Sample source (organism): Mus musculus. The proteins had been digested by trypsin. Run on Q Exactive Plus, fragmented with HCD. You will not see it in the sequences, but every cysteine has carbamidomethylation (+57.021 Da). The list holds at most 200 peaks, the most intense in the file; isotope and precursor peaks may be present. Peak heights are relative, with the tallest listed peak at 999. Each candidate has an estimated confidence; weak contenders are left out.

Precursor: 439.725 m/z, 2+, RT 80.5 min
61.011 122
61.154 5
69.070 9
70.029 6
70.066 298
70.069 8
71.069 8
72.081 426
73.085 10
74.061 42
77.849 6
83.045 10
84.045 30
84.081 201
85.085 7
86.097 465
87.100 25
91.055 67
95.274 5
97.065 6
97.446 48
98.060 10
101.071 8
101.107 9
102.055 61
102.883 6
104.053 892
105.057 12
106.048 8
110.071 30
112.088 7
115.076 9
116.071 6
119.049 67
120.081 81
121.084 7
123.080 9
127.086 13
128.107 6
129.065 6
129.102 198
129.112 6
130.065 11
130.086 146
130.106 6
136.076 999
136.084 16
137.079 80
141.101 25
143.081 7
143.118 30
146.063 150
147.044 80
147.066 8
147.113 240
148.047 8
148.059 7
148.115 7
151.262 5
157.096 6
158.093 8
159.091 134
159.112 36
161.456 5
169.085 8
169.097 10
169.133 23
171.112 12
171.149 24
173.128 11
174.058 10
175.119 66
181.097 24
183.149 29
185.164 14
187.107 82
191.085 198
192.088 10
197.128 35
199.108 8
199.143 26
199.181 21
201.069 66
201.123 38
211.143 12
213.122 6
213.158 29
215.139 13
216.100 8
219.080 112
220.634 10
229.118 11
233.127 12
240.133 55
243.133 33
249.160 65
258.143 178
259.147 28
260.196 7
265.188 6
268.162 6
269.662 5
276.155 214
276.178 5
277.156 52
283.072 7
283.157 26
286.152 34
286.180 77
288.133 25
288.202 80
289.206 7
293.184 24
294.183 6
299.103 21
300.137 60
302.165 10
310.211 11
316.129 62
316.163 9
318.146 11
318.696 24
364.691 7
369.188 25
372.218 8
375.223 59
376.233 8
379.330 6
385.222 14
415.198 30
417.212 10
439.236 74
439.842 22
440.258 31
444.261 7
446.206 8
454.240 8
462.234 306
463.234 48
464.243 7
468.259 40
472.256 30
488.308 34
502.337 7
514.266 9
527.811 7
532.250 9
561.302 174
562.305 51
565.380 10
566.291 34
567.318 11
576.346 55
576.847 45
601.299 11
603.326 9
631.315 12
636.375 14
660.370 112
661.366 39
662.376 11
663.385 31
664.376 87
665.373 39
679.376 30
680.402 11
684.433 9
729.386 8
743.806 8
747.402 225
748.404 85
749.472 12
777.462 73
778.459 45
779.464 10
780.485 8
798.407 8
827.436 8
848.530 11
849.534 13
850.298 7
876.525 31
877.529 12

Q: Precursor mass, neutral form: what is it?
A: 877.435 Da, calculated as (m/z − 1.00728) × 2.

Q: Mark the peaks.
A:
* 72.081 = Imm-V
* 73.085 = Imm-V iso1
* 84.045 = Imm-E-H2O
* 84.081 = Imm-K-NH3
* 85.085 = Imm-K-NH3 iso1
* 101.107 = Imm-K
* 102.055 = Imm-E
* 104.053 = Imm-M
* 105.057 = Imm-M iso1
* 129.102 = y1-H2O
* 130.086 = y1-NH3
* 147.113 = y1
* 148.115 = y1 iso1
* 159.091 = Imm-W
* 159.112 = internal-SV-CO
* 169.097 = internal-SV-H2O
* 171.149 = internal-VV-CO
* 187.107 = internal-SV
* 191.085 = a2
* 192.088 = a2 iso1
* 199.143 = internal-VV
* 201.069 = b2-H2O
* 219.080 = b2
* 258.143 = y2-H2O
* 259.147 = y2-H2O iso1
* 276.155 = y2
* 277.156 = y2 iso1
* 286.152 = internal-VW
* 288.133 = internal-WE-CO
* 300.137 = b3-H2O
* 316.129 = internal-WE
* 318.146 = b3
* 385.222 = internal-VVW
* 415.198 = internal-VWE
* 417.212 = b4
* 462.234 = y3
* 463.234 = y3 iso1
* 472.256 = internal-SVVW
* 514.266 = internal-VVWE
* 561.302 = y4
* 562.305 = y4 iso1
* 660.370 = y5
* 729.386 = y6-H2O
* 747.402 = y6
* 748.404 = y6 iso1

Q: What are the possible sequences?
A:
- MSVVWEK | 0.99

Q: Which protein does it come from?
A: Dihydropyrimidinase-related protein 4 (Dpysl4, O35098), residues 362 to 368.

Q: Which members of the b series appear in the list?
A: b2, b3 and b4.